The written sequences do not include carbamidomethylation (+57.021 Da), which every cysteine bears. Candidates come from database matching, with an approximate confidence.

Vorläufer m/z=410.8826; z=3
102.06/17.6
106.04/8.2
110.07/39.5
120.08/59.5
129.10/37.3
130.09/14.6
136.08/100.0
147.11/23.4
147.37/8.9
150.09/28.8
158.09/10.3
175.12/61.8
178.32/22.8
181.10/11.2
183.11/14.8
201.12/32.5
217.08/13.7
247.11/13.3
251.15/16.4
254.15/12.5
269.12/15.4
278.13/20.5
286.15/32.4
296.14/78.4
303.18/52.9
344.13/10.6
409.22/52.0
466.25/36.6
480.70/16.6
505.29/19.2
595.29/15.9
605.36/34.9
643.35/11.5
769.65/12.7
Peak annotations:
175.12 → y(1)
303.18 → y(2)
466.25 → y(3)
595.29 → y(4)
296.14 → b(3)
409.22 → b(4)
158.09 → y(1)-NH3
286.15 → y(2)-NH3
278.13 → b(3)-H2O
251.15 → HL internal
102.06 → immonium E
110.07 → immonium H
136.08 → immonium Y
Ranked matches:
1) SAHLINEYQR (secure, 99%)
Modifications: none
Elemental formula: C53H83N17O17
Error: +8.7 ppm
Explained intensity: 56%
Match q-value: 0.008
Observed mass: 1229.626 Da

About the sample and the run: The digestion used trypsin. Mass spectrometer: Orbitrap Fusion Lumos. Fragmentation method: HCD.